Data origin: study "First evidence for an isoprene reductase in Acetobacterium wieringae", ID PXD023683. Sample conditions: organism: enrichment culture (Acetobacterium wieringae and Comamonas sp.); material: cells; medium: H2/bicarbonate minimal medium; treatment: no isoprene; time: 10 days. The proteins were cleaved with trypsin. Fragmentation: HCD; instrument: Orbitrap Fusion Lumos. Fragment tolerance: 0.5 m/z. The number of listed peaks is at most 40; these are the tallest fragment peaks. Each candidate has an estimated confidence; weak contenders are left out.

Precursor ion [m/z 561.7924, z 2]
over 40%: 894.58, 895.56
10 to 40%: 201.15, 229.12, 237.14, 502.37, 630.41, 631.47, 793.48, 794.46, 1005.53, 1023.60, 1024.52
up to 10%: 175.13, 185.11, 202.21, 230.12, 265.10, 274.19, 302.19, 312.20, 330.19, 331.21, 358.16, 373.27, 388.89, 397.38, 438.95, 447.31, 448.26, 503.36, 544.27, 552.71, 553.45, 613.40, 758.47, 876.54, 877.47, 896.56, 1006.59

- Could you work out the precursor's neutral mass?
  The calculation (m/z − 1.00728) × 2 returns 1121.570 Da.

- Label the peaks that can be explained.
  894.58 y7; 895.56 y7 isotope; 630.41 y5; 201.15 a2; 793.48 y6; 229.12 b2; 1023.60 y8; 502.37 y4; 794.46 y6 isotope; 631.47 y5 isotope; 1024.52 y8 isotope; 1005.53 y8-H2O; 175.13 y1; 330.19 b3; 373.27 y3; 613.40 y5-NH3; 503.36 y4 isotope; 274.19 y2; 312.20 b3-H2O; 877.47 y7-NH3; 876.54 y7-H2O; 397.38 y6++; 302.19 a3

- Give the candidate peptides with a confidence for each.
    VETYQEVVR	99%